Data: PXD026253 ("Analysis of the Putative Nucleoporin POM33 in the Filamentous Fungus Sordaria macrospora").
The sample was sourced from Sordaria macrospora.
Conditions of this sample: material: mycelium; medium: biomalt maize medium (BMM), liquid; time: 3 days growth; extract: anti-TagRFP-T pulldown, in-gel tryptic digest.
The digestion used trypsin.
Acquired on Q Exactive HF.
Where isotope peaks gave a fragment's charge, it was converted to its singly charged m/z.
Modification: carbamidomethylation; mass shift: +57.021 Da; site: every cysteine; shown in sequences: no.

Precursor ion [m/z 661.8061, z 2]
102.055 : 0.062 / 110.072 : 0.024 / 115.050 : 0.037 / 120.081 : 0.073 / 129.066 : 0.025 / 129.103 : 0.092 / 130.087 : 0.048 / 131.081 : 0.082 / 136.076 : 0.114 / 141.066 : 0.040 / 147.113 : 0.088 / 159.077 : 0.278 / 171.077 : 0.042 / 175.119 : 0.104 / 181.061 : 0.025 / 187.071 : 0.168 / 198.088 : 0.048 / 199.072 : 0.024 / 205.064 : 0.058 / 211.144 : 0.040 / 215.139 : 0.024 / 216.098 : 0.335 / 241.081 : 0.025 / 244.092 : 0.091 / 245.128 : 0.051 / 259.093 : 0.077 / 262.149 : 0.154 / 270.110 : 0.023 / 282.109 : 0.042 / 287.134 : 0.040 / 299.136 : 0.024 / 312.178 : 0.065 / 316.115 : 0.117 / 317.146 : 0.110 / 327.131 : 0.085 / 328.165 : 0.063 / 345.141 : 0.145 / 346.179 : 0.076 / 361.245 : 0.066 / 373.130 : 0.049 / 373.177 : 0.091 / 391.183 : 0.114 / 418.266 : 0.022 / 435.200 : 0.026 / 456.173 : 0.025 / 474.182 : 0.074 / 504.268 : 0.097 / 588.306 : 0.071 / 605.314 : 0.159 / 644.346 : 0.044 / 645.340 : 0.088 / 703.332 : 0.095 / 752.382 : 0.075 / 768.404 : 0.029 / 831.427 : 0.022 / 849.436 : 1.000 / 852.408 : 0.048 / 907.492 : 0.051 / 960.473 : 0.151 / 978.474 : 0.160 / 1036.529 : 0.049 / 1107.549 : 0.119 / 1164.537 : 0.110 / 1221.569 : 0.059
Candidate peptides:
- TGGEEPFTIEDK (99%)
PTMs: none | Formula: C57H87N13O23 | Theoretical neutral mass: 1321.6038 Da | Share of listed intensity explained: 76% | Backbone bonds with an ion: 10 of 11 | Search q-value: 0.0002 | Protein's organism: Sordaria macrospora | Order taken from the database: E10-D11
Explained peaks: 849.44 y7 | 216.10 b3 | 159.08 b2 | 187.07 internal GE | 978.47 y8 | 605.31 y5 | 960.47 y8-H2O | 345.14 b4 | 316.12 internal GEE | 391.18 y3 | 317.15 a4 | 1164.54 y10 | 504.27 y4 | 703.33 internal PFTIED | 129.10 y1-H2O | 244.09 internal GGE | 373.18 y3-H2O | 147.11 y1 | 327.13 b4-H2O | 131.08 a2 | 259.09 internal EE | 346.18 internal PFT | 752.38 y6 | 474.18 b5 | 120.08 F immonium | 588.31 internal PFTIE | 328.17 internal PFT-H2O | 102.06 E immonium | 1221.57 y11 | 245.13 internal PF | 130.09 y1-NH3 | 198.09 b3-H2O | 141.07 b2-H2O | 115.05 internal GG | 241.08 internal EE-H2O | 456.17 b5-H2O | 215.14 internal TI | 831.43 y7-H2O